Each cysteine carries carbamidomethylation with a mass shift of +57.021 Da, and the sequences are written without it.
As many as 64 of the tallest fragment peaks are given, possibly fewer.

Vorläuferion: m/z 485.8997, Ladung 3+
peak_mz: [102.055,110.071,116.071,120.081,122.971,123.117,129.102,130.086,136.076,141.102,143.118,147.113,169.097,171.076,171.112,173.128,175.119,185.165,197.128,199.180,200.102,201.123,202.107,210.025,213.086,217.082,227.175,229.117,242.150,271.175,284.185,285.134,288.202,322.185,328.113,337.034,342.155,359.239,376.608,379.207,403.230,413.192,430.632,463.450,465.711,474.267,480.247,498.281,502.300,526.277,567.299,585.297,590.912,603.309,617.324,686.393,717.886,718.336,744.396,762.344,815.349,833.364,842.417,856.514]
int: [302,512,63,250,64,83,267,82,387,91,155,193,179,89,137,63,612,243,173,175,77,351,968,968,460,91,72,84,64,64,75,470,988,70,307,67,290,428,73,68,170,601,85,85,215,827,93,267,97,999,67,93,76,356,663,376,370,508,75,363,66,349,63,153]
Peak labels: 175.119 -> y1 | 288.202 -> y2 | 359.239 -> y3 | 474.267 -> y4 | 603.309 -> y5 | 718.336 -> y6 | 833.364 -> y7 | 465.711 -> y8++ | 285.134 -> b2 | 342.155 -> b3 | 413.192 -> b4 | 526.277 -> b5 | 271.175 -> y2-NH3 | 585.297 -> y5-H2O | 815.349 -> y7-H2O | 498.281 -> a5 | 213.086 -> internal PD | 242.150 -> internal GAL | 328.113 -> internal PDD | 379.207 -> internal HGAL | 102.055 -> E immonium | 110.071 -> H immonium | 120.081 -> F immonium
Best candidate: FHGALPDDEDALR
Chance of being right: 99%
Elemental formula: C63H94N18O22
Precursor mass error: -1.2 ppm
Matched intensity: 53%
Backbone bonds with an ion: 11 of 12
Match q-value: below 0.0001
Taxon: Mus musculus
Observed mass: 1454.677 Da
Stretches of unproven order: F1-H2

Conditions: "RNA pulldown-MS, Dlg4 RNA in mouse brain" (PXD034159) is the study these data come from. The sample originates from Mus musculus. Sample details: material: brain lysate; extract: RNA pulldown eluate (biotin elution). Proteolytic enzyme: trypsin. Measured on Q Exactive HF.